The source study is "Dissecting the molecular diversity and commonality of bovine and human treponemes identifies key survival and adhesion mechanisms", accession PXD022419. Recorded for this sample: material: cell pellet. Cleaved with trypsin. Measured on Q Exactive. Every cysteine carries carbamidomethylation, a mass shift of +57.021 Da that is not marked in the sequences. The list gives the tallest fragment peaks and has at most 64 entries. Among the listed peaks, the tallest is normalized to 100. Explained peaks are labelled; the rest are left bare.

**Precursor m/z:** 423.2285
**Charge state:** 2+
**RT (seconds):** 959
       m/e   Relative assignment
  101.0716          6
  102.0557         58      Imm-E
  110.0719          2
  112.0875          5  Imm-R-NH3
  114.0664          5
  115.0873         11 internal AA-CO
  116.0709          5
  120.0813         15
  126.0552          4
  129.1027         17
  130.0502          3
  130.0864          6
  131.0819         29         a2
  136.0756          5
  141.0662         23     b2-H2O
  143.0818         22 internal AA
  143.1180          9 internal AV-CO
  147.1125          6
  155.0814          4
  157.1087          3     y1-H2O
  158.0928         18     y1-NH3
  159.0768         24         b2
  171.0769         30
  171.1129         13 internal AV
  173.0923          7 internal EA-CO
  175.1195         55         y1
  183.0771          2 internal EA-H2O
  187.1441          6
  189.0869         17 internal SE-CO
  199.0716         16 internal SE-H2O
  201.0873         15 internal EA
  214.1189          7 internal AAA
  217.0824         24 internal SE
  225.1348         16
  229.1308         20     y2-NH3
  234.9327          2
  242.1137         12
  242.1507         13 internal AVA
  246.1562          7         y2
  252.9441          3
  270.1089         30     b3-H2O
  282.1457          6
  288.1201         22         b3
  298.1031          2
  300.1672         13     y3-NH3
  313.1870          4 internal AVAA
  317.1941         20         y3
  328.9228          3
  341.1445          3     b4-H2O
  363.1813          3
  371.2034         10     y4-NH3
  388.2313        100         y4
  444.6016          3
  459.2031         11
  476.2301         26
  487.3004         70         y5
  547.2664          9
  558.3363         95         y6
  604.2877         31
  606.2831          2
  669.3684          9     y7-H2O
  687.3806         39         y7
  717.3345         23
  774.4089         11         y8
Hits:
  ASEAVAAAR: 99%
Mods: none; Calculated mass: 844.4403 Da; Mass error: +2.6 ppm; Share of listed intensity explained: 76%; Bonds covered: 8 of 8; Neutral mass: 844.442 Da